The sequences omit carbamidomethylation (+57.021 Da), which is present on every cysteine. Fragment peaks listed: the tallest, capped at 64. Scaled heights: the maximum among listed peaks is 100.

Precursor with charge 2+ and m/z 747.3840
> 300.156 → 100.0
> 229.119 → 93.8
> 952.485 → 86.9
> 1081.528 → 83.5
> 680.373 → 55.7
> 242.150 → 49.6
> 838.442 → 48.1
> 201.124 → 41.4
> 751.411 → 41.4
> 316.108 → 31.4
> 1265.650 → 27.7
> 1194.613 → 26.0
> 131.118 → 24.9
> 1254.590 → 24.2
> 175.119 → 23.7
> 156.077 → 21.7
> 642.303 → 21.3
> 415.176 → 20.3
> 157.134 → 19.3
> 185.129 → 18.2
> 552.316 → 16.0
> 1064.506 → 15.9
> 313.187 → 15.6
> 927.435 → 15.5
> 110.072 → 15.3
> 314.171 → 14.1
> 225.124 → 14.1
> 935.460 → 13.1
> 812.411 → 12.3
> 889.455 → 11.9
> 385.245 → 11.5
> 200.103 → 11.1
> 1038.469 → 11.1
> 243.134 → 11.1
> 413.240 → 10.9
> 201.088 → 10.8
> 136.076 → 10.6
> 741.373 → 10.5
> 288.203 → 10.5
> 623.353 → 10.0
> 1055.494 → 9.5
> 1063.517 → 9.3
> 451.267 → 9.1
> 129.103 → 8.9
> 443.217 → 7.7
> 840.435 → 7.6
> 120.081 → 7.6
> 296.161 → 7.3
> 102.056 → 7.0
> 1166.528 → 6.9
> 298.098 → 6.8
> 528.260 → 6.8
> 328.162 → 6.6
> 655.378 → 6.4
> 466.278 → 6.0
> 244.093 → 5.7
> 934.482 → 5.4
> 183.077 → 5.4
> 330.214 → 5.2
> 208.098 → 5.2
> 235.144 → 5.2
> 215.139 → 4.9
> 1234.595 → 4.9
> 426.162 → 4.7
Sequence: VEALENSAGATYIR (prob. 0.99)
PTMs: none | Elemental formula: C64H104N18O23 | Precursor mass error: +0.9 ppm | Intensity explained: 70% | Observed mass: 1492.753 Da | Residues the ladder does not order: V1-E2
Assigned peaks: 300.156: b3, 229.119: b2, 952.485: y9, 1081.528: y10, 680.373: y6, 838.442: y8, 201.124: a2, 751.411: y7, 1265.650: y12, 1194.613: y11, 175.119: y1, 157.134: AL-CO internal, 185.129: AL internal, 552.316: y4, 1064.506: y10-NH3, 314.171: EAL internal, 225.124: LE-H2O internal, 935.460: y9-NH3, 385.245: a4, 200.103: AGA internal, 243.134: LE internal, 413.240: b4, 201.088: EA internal, 136.076: imm(Y), 288.203: y2, 623.353: y5, 1063.517: y10-H2O, 451.267: y3, 443.217: EALE internal, 296.161: EAL-H2O internal, 102.056: imm(E), 244.093: EN internal, 934.482: y9-H2O, 183.077: EA-H2O internal, 215.139: LE-CO internal

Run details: Origin (species): Homo sapiens. Sample details: material: kidney tissue; method: LC-MS/MS, Q Exactive HF. The peptide ions were fragmented by HCD.